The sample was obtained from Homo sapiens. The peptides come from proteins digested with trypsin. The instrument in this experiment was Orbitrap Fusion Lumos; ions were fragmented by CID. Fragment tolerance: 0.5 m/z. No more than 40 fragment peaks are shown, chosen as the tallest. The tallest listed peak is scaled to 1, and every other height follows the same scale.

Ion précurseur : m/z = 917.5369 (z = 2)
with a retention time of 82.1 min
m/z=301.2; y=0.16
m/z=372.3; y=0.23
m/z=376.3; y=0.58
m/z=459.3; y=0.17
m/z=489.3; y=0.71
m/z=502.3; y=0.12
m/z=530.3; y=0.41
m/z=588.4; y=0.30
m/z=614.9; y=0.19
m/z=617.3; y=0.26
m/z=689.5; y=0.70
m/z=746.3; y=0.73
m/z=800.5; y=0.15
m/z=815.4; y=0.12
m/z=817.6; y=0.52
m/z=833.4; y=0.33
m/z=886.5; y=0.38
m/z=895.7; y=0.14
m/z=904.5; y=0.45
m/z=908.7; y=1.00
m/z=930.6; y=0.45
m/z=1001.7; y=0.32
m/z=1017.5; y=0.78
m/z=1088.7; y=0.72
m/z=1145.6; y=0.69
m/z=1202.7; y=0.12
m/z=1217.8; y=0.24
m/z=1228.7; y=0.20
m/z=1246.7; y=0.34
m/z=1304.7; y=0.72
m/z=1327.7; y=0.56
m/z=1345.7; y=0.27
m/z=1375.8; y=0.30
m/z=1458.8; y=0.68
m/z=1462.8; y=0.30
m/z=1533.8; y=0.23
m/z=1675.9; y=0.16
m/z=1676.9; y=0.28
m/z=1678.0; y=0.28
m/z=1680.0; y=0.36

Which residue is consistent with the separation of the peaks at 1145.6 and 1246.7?
The match is threonine (T): gap 101.1, residue mass 101.0.

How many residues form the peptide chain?
Residue count: 14.

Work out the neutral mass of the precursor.
Taking the proton mass 1.00728 off the m/z and then multiplying by 2 gives 1833.059 Da.

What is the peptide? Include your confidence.
(tmt)-AASASESALQTVIK(tmt), probability 99%

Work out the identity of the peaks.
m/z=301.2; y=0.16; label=b1
m/z=372.3; y=0.23; label=b2
m/z=376.3; y=0.58; label=y1
m/z=459.3; y=0.17; label=b3
m/z=489.3; y=0.71; label=y2
m/z=502.3; y=0.12; label=a4
m/z=530.3; y=0.41; label=b4
m/z=588.4; y=0.30; label=y3
m/z=614.9; y=0.19; label=unknown
m/z=617.3; y=0.26; label=b5
m/z=689.5; y=0.70; label=y4
m/z=746.3; y=0.73; label=b6
m/z=800.5; y=0.15; label=y5-17
m/z=815.4; y=0.12; label=b7-18
m/z=817.6; y=0.52; label=y5
m/z=833.4; y=0.33; label=b7
m/z=886.5; y=0.38; label=b8-18
m/z=895.7; y=0.14; label=unknown
m/z=904.5; y=0.45; label=b8
m/z=908.7; y=1.00; label=precursor-18^2+
m/z=930.6; y=0.45; label=y6
m/z=1001.7; y=0.32; label=y7
m/z=1017.5; y=0.78; label=b9
m/z=1088.7; y=0.72; label=y8
m/z=1145.6; y=0.69; label=b10
m/z=1202.7; y=0.12; label=unknown
m/z=1217.8; y=0.24; label=y9
m/z=1228.7; y=0.20; label=b11-18
m/z=1246.7; y=0.34; label=b11
m/z=1304.7; y=0.72; label=y10
m/z=1327.7; y=0.56; label=b12-18
m/z=1345.7; y=0.27; label=b12
m/z=1375.8; y=0.30; label=y11
m/z=1458.8; y=0.68; label=b13
m/z=1462.8; y=0.30; label=y12
m/z=1533.8; y=0.23; label=y13
m/z=1675.9; y=0.16; label=unknown
m/z=1676.9; y=0.28; label=unknown
m/z=1678.0; y=0.28; label=unknown
m/z=1680.0; y=0.36; label=unknown

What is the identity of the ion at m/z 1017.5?
m/z 1017.5 is assigned as b9, that is, the first 9 residues (AASASESAL), charge 1+.

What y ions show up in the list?
y1, y2, y3, y4, y5, y6, y7, y8, y9, y10, y11, y12 and y13.

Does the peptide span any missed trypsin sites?
Zero missed sites.

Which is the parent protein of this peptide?
Laminin subunit alpha-3 (LAMA3, Q16787), residues 2196 to 2209.